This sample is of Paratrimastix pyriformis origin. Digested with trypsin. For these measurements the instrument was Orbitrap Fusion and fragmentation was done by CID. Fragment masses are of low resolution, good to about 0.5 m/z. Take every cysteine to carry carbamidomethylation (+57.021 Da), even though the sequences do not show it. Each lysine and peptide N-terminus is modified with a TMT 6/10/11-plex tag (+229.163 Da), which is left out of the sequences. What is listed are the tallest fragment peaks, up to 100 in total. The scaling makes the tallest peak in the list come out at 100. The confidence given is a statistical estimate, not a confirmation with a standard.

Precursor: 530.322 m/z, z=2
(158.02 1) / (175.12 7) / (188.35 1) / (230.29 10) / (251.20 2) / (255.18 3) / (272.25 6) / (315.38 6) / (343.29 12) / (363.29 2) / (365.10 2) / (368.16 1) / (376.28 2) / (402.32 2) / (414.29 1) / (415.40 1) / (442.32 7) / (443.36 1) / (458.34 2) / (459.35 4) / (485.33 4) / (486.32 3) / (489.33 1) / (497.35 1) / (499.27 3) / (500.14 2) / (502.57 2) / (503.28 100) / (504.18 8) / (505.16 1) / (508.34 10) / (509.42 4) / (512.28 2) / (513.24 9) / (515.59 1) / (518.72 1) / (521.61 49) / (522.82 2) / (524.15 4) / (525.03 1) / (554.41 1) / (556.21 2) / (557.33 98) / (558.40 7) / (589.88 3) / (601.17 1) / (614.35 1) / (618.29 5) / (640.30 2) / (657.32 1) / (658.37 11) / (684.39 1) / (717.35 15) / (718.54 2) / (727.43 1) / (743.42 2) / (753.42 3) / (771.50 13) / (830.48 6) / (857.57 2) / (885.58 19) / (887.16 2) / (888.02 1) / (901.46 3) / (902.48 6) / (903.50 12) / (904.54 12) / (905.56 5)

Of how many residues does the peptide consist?
It has 8 residues.

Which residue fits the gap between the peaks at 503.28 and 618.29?
Spacing 115.01 -> aspartate (D), residue mass 115.03.

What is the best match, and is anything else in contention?
VLDTLGGR - probable, 90%; LVDTLGGR - outside chance, 5%

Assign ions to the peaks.
| m/z | ion |
|---|---|
| 175.12 | y1+ |
| 503.28 | y5+ |
| 618.29 | y6+ |
| 442.32 | b2+ |
| 557.33 | b3+ |
| 658.37 | b4+ |
| 771.50 | b5+ |
| 885.58 | b7+ |
| 485.33 | y5-H2O+ |
| 753.42 | b5-H2O+ |
| 857.57 | a7+ |
| 521.61 | p-H2O++ |
| 443.36 | b2+ 13C |
| 504.18 | y5+ 13C |
| 558.40 | b3+ 13C |

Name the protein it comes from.
ATP-dependent RNA helicase RhlE (PAPYR_6451, A0ABQ8UGM7), residues 1250 to 1257.

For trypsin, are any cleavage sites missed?
No site was missed.

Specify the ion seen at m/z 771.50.
m/z 771.50 corresponds to b5+, i.e. the first 5 residues (VLDTL), charge 1+.